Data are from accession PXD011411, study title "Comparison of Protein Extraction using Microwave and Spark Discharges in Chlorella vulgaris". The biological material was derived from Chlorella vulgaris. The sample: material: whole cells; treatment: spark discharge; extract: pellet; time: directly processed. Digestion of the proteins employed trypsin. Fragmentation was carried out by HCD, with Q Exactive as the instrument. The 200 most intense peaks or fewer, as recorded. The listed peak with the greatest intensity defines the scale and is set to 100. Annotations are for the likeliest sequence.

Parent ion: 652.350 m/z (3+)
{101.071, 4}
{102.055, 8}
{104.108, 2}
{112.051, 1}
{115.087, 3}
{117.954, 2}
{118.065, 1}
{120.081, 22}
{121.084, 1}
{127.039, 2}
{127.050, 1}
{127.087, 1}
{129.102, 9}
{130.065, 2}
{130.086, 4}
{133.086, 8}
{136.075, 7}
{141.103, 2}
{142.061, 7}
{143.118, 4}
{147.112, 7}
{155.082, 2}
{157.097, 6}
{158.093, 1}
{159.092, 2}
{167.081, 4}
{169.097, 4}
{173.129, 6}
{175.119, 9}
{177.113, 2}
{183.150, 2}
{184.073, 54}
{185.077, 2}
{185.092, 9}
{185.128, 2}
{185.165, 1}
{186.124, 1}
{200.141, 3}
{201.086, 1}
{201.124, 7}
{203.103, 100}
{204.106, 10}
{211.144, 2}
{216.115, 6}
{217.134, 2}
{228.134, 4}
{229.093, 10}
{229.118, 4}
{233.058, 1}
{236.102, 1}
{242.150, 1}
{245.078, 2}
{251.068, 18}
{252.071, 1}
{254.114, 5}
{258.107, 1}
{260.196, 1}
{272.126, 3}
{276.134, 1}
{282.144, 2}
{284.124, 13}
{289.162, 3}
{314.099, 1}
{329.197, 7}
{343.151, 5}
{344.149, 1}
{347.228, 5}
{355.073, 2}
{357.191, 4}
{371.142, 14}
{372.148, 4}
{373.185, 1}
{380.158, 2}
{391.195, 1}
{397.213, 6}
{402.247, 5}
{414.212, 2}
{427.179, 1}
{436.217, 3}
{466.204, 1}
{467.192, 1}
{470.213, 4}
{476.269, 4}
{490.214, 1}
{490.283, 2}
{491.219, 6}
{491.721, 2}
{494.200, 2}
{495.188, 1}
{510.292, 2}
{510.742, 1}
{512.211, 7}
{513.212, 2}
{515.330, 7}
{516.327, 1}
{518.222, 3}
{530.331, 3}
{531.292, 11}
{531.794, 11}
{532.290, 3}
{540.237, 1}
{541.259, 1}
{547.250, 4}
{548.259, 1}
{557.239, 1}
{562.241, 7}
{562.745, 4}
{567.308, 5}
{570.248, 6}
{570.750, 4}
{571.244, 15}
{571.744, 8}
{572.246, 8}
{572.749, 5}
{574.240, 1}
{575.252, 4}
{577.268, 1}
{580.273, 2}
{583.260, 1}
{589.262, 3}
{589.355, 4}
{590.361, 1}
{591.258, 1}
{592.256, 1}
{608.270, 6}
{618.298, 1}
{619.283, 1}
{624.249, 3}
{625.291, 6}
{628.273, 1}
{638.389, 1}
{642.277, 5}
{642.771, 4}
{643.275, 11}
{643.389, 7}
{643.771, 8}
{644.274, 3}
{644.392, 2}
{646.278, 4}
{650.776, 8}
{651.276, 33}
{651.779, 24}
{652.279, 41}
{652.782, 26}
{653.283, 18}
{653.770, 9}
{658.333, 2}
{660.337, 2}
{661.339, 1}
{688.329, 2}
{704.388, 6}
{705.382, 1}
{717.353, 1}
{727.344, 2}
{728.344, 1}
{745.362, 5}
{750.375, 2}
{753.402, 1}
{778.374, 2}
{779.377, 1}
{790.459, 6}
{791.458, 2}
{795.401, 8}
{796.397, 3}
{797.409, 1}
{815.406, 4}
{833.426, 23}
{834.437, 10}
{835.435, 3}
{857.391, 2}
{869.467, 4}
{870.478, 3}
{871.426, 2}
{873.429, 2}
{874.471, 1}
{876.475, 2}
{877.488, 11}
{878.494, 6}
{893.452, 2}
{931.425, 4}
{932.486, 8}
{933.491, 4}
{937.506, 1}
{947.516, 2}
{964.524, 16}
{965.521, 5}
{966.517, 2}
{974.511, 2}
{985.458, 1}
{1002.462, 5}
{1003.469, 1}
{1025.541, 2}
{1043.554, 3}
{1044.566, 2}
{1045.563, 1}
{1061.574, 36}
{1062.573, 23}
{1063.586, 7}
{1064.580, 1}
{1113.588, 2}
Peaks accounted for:
- y(1) +R, 175.119
- y(2) +N, 289.162
- y(3) +L, 402.247
- y(4) +I, 515.330
- y(5) +Q, 643.389
- y(6) +F, 790.459
- y(7) +S, 877.488
- y(8) +S, 964.524
- y(9) +P, 1061.574
- y(9)^2, 531.292
- b(2) +[Carbamidomethyl]-GN, 229.093
- b(5) +PAD, 512.211
- b(6) +L, 625.291
- b(8) +LG, 795.401
- y(1)-NH3, 158.093
- b(4)-NH3, 380.158
- b(5)-H2O, 494.200
- b(5)-NH3, 495.188
- b(6)-NH3, 608.270
- b(8)-NH3, 778.374
- internal-PSS-H2O, 254.114
- internal-PSS, 272.126
- internal-PAD, 284.124
- internal-PADLL, 510.292
- internal-PSSFQ, 547.250
- internal-PSSFQI, 660.337
- imm Q, 101.071
- imm F, 120.081
- imm F isotope, 121.084
- b(5) isotope, 513.212
- y(9)^2 isotope, 531.794
- y(9)^2 2nd isotope, 532.290
- y(5) isotope, 644.392
- internal-PSSFQI isotope, 661.339
- b(8)-NH3 isotope, 779.377
- y(6) isotope, 791.458
- y(7) isotope, 878.494
- y(8) isotope, 965.521
- y(8) 2nd isotope, 966.517
- y(9) isotope, 1062.573
Ranking:
1) [Carbamidomethyl]-GNPADLLGVPSSFQILNR (favoured)